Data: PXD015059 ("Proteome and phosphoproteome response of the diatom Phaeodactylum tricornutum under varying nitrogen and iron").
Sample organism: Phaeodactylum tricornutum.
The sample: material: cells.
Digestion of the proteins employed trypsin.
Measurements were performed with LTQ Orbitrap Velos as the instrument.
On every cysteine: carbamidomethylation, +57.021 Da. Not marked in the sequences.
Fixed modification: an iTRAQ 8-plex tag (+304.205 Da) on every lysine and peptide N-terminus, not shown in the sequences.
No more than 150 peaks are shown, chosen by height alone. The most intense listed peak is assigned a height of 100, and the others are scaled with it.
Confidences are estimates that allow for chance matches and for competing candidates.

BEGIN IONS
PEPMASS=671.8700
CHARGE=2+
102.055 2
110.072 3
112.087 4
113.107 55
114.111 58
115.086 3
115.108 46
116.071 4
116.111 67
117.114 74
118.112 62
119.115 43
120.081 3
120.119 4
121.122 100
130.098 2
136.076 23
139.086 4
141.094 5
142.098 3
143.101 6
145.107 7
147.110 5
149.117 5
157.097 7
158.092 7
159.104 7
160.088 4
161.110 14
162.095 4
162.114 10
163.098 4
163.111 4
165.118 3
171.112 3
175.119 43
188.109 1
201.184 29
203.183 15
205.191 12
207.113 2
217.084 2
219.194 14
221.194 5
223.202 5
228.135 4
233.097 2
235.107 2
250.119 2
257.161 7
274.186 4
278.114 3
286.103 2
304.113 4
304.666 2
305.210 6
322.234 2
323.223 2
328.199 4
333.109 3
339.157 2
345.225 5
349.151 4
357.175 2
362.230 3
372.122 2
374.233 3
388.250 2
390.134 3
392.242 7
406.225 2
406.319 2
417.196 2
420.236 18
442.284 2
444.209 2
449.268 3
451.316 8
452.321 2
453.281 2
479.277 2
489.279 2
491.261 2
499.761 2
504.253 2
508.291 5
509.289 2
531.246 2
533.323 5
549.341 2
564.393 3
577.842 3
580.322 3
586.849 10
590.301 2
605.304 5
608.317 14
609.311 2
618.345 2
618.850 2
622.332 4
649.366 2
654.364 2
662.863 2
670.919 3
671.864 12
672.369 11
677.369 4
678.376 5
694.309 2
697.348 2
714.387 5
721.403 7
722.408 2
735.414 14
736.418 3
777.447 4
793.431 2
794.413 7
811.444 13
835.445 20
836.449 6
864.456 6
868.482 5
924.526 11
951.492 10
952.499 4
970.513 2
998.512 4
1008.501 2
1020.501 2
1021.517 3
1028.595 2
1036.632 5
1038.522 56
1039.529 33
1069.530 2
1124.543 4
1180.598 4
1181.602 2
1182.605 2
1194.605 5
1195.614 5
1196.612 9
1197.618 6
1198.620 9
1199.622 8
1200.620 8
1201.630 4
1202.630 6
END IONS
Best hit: SSELNYAVR - near certain, 99%
Modifications: only the fixed ones
Chemical formula: C51[13C]7H95N16[15N]O19
Error: +4.4 ppm
Bond coverage: 8 of 8
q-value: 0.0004
Source protein: Transmembrane 9 superfamily member (PTTT1_LOCUS13255, A0A8J9X2B8)
Location: 120-128
Protein's organism: Phaeodactylum tricornutum
Order taken from the database: none
Identified fragments: 102.055 [immonium E], 112.087 [immonium R-17], 113.107 [reporter ion], 114.111 [reporter ion], 115.108 [reporter ion], 116.111 [reporter ion], 117.114 [reporter ion], 118.112 [reporter ion], 119.115 [reporter ion], 120.119 [reporter ion], 121.122 [reporter ion], 136.076 [immonium Y], 158.092 [y1-17], 175.119 [y1], 257.161 [y2-17], 274.186 [y2], 305.210 [intact tag], 328.199 [y3-17], 345.225 [y3], 349.151 [internal-NYA], 357.175 [internal-ELN], 392.242 [b1], 444.209 [internal-SELN], 479.277 [b2], 491.261 [y4-17], 508.291 [y4], 580.322 [a3], 590.301 [b3-18], 605.304 [y5-17], 608.317 [b3], 622.332 [y5], 662.863 [precursor-18^2], 671.864 [precursor^2], 672.369 [precursor^2+i], 721.403 [b4], 722.408 [b4+i], 735.414 [y6], 736.418 [y6+i], 835.445 [b5], 836.449 [b5+i], 864.456 [y7], 951.492 [y8], 952.499 [y8+i], 970.513 [a6], 998.512 [b6], 1069.530 [b7]